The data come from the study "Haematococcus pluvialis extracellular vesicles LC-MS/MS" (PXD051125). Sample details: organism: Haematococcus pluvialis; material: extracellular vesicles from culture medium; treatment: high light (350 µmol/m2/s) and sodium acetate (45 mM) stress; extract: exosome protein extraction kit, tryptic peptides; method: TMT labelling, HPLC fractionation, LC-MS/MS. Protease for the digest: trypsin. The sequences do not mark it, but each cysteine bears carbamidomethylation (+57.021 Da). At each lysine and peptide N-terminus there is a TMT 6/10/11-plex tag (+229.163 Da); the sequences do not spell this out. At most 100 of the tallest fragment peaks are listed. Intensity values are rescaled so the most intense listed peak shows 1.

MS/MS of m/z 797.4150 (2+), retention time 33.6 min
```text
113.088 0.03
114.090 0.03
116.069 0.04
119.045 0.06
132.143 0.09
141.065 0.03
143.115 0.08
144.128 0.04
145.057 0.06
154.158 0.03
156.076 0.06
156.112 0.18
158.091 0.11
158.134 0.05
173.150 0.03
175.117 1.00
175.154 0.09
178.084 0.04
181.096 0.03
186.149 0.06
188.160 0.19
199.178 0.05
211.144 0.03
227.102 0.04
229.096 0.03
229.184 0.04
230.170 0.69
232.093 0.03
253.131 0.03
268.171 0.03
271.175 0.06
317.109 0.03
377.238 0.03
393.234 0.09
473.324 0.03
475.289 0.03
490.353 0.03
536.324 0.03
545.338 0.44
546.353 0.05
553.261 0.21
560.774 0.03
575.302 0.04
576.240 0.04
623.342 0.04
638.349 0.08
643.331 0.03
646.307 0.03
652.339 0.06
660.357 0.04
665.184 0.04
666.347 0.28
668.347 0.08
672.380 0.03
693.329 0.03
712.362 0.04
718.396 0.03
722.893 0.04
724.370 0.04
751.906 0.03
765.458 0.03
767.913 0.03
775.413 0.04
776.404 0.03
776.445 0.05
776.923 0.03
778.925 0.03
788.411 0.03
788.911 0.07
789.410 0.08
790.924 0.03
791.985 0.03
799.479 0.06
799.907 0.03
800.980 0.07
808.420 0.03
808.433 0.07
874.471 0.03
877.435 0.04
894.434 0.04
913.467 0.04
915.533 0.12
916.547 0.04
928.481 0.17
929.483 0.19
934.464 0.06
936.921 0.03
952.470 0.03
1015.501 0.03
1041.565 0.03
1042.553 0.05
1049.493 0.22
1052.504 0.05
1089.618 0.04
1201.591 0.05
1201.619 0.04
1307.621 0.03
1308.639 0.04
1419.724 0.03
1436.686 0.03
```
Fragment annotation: y1 +R 175.117, y5 545.338, y6 +D 660.357, y9 +PNG 928.481, y10 +L 1041.565, y11 +C 1201.591, b1 +Y 393.234, b2 +C 553.261, b3 +L 666.347, b5 +PN 877.435, b6 +G 934.464, b7 +D 1049.493, b11 1419.724, y1-NH3 158.091, y2-NH3 271.175, y6-NH3 643.331, a3 638.349, p-H2O 2+ 788.411, p-NH3 2+ 788.911, internal LP 211.144, internal GDSG 317.109, intact tag 230.170, p-NH3 2+ M+1 789.410, y9 M+1 929.483
Assignment: YCLPNGDSGIIR (99%)
Modified residues: only the fixed ones; Calculated monoisotopic mass: 1592.8184 Da; Mass error: -1.8 ppm; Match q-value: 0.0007; Neutral mass: 1592.815 Da